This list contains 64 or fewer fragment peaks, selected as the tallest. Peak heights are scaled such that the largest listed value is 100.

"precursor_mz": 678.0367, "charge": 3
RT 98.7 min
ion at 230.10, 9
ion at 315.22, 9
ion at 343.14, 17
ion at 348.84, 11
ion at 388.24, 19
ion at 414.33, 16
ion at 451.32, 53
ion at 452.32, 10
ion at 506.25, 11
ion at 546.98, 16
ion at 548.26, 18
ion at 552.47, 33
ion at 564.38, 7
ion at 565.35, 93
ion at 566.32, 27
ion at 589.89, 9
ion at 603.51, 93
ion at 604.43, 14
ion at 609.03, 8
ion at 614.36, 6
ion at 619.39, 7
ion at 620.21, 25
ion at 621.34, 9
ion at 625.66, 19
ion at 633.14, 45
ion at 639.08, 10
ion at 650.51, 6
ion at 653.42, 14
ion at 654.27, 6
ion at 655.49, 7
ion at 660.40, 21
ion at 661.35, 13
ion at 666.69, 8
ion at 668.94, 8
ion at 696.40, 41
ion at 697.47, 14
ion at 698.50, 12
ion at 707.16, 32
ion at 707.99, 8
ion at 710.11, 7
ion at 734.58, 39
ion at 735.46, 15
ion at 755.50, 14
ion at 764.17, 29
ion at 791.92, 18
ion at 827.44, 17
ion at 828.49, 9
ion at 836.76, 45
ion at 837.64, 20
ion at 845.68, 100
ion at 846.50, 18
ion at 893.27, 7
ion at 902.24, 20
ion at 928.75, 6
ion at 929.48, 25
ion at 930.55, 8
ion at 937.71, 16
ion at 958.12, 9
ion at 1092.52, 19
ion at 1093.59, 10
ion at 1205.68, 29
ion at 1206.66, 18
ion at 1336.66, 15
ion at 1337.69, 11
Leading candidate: SAAIYNPVIYIMMNK[TMTpro]
How sure: 99%
Chemical formula: C87[13C]7H151N19[15N]2O24S2
Theoretical neutral mass: 2031.0858 Da
Error: +1.2 ppm
Bonds covered: 12 of 14
Protein: Rhodopsin (RHO, P08100)
Protein's organism: Homo sapiens
Observed mass: 2031.088 Da
Order not fixed by the main ion series: S1-A2, P7-V8
Labelled peaks:
  451.32 y_1
  565.35 y_2
  696.40 y_3
  348.84 y_3^2
  827.44 y_4
  414.33 y_4^2
  552.47 y_6^2
  609.03 y_7^2
  707.16 y_9^2
  764.17 y_10^2
  845.68 y_11^2
  902.24 y_12^2
  937.71 y_13^2
  230.10 b_3
  343.14 b_4
  506.25 b_5
  620.21 b_6
  929.48 b_9
  1092.52 b_10
  546.98 b_10^2
  1205.68 b_11
  603.51 b_11^2
  1336.66 b_12
  668.94 b_12^2
  734.58 b_13^2
  315.22 a_4
  452.32 y_1+i
  566.32 y_2+i
  621.34 b_6+i
  697.47 y_3+i
  828.49 y_4+i
  930.55 b_9+i
  1093.59 b_10+i
  1206.66 b_11+i
  1337.69 b_12+i

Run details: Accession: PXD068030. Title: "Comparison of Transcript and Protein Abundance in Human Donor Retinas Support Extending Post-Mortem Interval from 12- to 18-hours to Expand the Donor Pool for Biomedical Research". Sample origin: Homo sapiens. Protease used: trypsin. Acquisition: CID on Orbitrap Eclipse. Fragment m/z values are accurate only to about 0.5.